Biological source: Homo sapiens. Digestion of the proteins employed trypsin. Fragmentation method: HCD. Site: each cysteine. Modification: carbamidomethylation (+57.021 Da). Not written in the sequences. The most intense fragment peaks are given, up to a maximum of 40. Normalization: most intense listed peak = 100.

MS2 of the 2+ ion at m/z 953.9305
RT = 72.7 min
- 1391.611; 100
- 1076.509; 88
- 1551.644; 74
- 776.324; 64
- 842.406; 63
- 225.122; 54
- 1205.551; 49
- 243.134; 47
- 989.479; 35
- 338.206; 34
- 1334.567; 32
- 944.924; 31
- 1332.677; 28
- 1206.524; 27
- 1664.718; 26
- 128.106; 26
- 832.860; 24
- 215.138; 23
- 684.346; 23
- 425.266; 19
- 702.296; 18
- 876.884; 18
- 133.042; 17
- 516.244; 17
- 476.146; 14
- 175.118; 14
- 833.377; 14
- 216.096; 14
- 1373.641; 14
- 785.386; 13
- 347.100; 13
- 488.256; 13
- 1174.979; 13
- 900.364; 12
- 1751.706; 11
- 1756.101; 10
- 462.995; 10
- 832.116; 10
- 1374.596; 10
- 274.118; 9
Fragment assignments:
175.12 → y1 +R
425.27 → y3 +HI
684.35 → y6 +GSD
785.39 → y7 +T
842.41 → y8 +G
989.48 → y9 +F
1076.51 → y10 +S
1205.55 → y11 +E
1391.61 → y13 +GE
1551.64 → y14 +C
776.32 → y14^2
1664.72 → y15 +L
832.86 → y15^2
243.13 → b2 +[+42.0106]-LS
516.24 → b4 +LC
1374.60 → y13-NH3
225.12 → b2-H2O
338.21 → b3-H2O
900.36 → b8-H2O
128.11 → a1
215.14 → a2
944.92 → p-H2O^2
216.10 → int(GTG)
274.12 → int(LC)
347.10 → int(CGE)
133.04 → Imm-C(cam)
Best match: [+42.0106]-LSLCGEESFGTGSDHIR
Confidence in the match: 99%
Close rivals: nothing close
Modifications: acetylation on the N-terminus
Formula: C79H123N23O30S
Calculated monoisotopic mass: 1905.8527 Da
Intensity explained: 80%
Cleavages seen: 11 of 16
Source protein: Phosphoglucomutase-1 (PGM1, P36871)
Neutral mass: 1905.846 Da
Stretches of unproven order: L1-S2, G5-E6, G12-D14, H15-I16